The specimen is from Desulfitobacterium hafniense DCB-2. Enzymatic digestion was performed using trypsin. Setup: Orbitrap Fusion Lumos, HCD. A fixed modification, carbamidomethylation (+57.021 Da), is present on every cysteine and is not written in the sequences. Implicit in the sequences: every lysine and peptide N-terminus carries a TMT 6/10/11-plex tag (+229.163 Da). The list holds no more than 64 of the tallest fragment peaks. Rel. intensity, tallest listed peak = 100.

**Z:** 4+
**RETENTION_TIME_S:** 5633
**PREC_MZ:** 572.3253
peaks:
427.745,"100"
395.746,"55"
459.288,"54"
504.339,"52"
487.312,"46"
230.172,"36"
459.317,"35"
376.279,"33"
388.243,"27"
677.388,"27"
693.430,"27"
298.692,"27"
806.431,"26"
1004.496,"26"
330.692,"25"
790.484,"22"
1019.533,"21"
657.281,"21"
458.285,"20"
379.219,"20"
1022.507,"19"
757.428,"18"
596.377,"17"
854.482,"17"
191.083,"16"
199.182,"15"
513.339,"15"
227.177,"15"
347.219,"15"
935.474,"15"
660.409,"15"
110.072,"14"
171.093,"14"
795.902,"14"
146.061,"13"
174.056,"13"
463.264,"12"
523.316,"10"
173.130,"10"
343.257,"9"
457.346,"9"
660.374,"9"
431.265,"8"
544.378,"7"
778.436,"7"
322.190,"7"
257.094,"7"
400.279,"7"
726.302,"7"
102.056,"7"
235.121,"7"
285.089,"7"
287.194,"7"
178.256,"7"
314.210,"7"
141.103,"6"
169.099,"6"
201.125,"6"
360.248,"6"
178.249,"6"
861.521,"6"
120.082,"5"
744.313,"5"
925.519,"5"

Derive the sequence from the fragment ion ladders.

Charge 4+ and m/z 572.3253 put the neutral mass of the precursor at 2285.272 Da.

In the y series, reading runs from the C-terminus and begins at water plus a proton (19.018):
y1 376.279: +357.261 = K(+229.16)
y2 523.316: +147.037 = M(+15.99)
y3 660.374: +137.058 = H
y4 757.428: +97.054 = P
y5 854.482: +97.054 = P
y6 925.519: +71.037 = A
Last y -> MH+ (whole peptide): 1360.76 = a gap, left open

b series, reading in from the N-terminus, initial value a proton (1.007):
b1 287.194: +286.187 = G with the terminal +229.16
b2 388.243: +101.049 = T
b3 487.312: +99.069 = V
b4 677.388: +190.076 = W(+3.99)
b5 806.431: +129.043 = E
b6 935.474: +129.043 = E
b7 1022.507: +87.033 = S

b 1022.507 plus y 925.519 differs from the neutral mass plus two protons by 339.26 = a gap, left open

What the steps support is GTVW[Trp->Kynurenin]EES[339.26]APPHM[Oxidation]K; they leave the rest open.

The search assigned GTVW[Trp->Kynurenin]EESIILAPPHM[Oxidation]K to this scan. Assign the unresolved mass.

The gap of 339.26 is IIL, calculated 339.252.
Total: 2285.250 Da calculated, 2285.272 Da from the precursor.

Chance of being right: 0.90
Marked peaks:
y1: 376.279
y2: 523.316
y3: 660.374
y3++: 330.692
y4: 757.428
y4++: 379.219
y5: 854.482
y5++: 427.745
y6: 925.519
y6++: 463.264
b1: 287.194
b2: 388.243
b3: 487.312
b4: 677.388
b5: 806.431
b6: 935.474
b7: 1022.507
y3-CH4SO: 596.377
y3-CH4SO++: 298.692
y4-CH4SO: 693.430
y4-CH4SO++: 347.219
y5-CH4SO: 790.484
y5-CH4SO++: 395.746
y6-CH4SO: 861.521
y6-CH4SO++: 431.265
b7-H2O: 1004.496
a2: 360.248
a3: 459.317
a5: 778.436
int AP-CO: 141.103
int AP: 169.099
int TV-CO: 173.130
int II-CO: 199.182
int TV: 201.125
int II: 227.177
int PH: 235.121
int SII: 314.210
immonium E: 102.056
immonium H: 110.072
tag ion: 230.172